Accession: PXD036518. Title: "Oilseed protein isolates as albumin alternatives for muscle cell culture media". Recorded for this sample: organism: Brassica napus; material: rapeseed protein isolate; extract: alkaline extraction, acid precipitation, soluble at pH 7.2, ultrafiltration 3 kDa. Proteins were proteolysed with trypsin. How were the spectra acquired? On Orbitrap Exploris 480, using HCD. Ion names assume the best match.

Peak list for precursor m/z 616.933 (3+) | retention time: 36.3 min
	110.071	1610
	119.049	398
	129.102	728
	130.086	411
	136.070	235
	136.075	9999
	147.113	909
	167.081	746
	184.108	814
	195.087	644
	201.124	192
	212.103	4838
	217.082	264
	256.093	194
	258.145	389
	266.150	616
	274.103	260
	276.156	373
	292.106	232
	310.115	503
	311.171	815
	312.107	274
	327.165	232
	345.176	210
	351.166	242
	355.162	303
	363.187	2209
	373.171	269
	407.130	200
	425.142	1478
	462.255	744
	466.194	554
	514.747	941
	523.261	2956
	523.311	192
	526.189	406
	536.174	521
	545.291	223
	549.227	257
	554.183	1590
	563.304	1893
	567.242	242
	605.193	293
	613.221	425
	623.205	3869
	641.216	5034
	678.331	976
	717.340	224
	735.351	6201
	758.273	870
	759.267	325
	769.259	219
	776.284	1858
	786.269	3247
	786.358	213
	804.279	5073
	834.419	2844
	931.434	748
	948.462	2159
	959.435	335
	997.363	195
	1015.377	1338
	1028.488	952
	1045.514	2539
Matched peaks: y1 (147.113), y2 (276.156), y3 (363.187), y4 (462.255), y5 (563.304), y6 (678.331), y7 (735.351), y8 (834.419), y9 (948.462), y10 (1045.514), y10++ (523.261), b2 (195.087), b3 (310.115), b4 (425.142), b5 (554.183), b6 (641.216), b7 (804.279), b9 (1015.377), y1-H2O (129.102), y1-NH3 (130.086), y2-H2O (258.145), y3-H2O (345.176), y5-H2O (545.291), y7-H2O (717.340), y9-NH3 (931.434), y10-NH3 (1028.488), y10-NH3++ (514.747), b3-H2O (292.106), b4-H2O (407.130), b5-H2O (536.174), b6-H2O (623.205), b6-H2O++ (312.107), b7-H2O (786.269), b9-H2O (997.363), a5 (526.189), a6 (613.221), a7 (776.284), int. PN-CO (184.108), int. TV (201.124), int. PN (212.103), int. ES (217.082), int. GDT-H2O (256.093), int. GDT (274.103), int. PNV (311.171), int. VGDT (373.171), imm H (110.071), imm Y (136.075)
Likeliest peptide: HGDDESYPNVGDTVSEK
Assignment confidence: 0.99
Modified residues: none | Monoisotopic mass: 1847.7810 Da | Explained intensity: 92% | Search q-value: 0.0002